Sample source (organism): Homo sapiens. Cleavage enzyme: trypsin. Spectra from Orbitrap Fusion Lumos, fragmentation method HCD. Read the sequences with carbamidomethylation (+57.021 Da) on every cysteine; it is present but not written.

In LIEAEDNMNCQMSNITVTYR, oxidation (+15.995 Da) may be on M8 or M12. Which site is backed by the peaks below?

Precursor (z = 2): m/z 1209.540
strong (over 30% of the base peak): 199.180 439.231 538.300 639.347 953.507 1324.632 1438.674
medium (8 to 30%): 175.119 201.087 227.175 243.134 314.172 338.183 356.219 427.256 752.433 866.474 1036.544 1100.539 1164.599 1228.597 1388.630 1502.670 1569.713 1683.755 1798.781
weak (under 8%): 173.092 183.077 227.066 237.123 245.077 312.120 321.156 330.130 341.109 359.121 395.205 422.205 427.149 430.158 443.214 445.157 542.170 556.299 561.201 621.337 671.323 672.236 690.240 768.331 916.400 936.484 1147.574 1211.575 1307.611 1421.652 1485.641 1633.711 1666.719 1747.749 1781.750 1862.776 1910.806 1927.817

Localization to M12 is in line with y9 at 1100.539, y11 at 1388.630 and y12 at 1502.670; localization to M8 is not. With the modification at M12, the peptide reads LIEAEDNMNCQM(ox)SNITVTYR.

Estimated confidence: very high, 99%
What each peak is: 439.231 -> y3, 639.347 -> y5, 199.180 -> a2, 1438.674 -> y12-CH4SO, 953.507 -> y8, 538.300 -> y4, 1324.632 -> y11-CH4SO, 175.119 -> y1, 227.175 -> b2, 338.183 -> y2, 1502.670 -> y12, 1036.544 -> y9-CH4SO, 1164.599 -> y10-CH4SO, 866.474 -> y7, 752.433 -> y6, 356.219 -> b3, 1798.781 -> y15-CH4SO, 1388.630 -> y11, 1683.755 -> y14-CH4SO, 1569.713 -> y13-CH4SO, 1100.539 -> y9, 1228.597 -> y10, 314.172 -> internal-IEA, 201.087 -> internal-EA, 427.256 -> b4, 243.134 -> internal-IE, 1633.711 -> y13, 1927.817 -> y16-CH4SO, 1862.776 -> y15, 312.120 -> internal-EAE-H2O, 916.400 -> b8, 183.077 -> internal-EA-H2O, 330.130 -> internal-EAE, 341.109 -> internal-EDN-H2O, 422.205 -> y3-NH3, 321.156 -> y2-NH3, 445.157 -> internal-EAED, 1747.749 -> y14, 443.214 -> internal-IEAE, 1485.641 -> y12-NH3, 173.092 -> internal-EA-CO, 430.158 -> internal-AEDN, 671.323 -> b6, 359.121 -> internal-EDN, 245.077 -> internal-ED, 1211.575 -> y10-NH3, 227.066 -> internal-ED-H2O, 621.337 -> y5-H2O, 936.484 -> y8-NH3, 556.299 -> b5